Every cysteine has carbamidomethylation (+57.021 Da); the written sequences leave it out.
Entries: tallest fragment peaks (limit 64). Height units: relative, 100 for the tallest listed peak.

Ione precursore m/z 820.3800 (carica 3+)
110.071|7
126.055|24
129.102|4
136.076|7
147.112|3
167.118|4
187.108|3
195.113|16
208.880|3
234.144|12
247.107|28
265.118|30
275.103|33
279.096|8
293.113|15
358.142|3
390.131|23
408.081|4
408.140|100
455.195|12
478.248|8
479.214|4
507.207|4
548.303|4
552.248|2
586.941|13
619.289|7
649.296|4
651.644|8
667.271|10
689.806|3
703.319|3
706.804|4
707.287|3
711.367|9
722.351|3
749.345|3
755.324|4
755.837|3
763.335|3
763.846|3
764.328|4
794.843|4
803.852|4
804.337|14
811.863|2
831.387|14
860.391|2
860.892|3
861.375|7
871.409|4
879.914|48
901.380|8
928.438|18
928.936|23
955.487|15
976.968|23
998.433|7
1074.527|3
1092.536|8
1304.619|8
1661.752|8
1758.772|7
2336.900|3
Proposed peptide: [+42.0106]-SYDVPPPPMEPDHPFYSNISK
Conf.: strong, 85%
Chemical formula: C113H159N25O35S
Calculated mass: 2458.1151 Da
Intensity explained: 72%
Bonds covered: 13 of 20
Observed mass: 2458.118 Da
Fragment annotation:
110.071	immonium H
129.102	y1-H2O
136.076	immonium Y
147.112	y1
167.118	int. PP-CO
195.113	int. PP
234.144	y2
265.118	a2
275.103	b2-H2O
279.096	int. YD
293.113	b2
358.142	int. PME
390.131	b3-H2O
408.140	b3
455.195	int. PPME
478.248	y8 2+
479.214	a4
507.207	b4
548.303	y5
552.248	int. PPPME
649.296	int. PPPPME
667.271	int. PPMEPD
711.367	y6
722.351	int. PFYSNI
831.387	y14 2+
879.914	y15 2+
928.438	y16 2+
928.936	y16 2+ isotope
955.487	y8
976.968	y17 2+
1074.527	y9-H2O
1092.536	y9
1304.619	y11
1661.752	y14

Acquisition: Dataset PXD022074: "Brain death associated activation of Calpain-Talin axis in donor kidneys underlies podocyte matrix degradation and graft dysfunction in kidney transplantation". The sample comes from Homo sapiens. Recorded for this sample: run type: fraction series; material: kidney cortex biopsy, pooled; fraction: gel slice 18. Enzyme: trypsin. Note that the instrument was Q Exactive HF.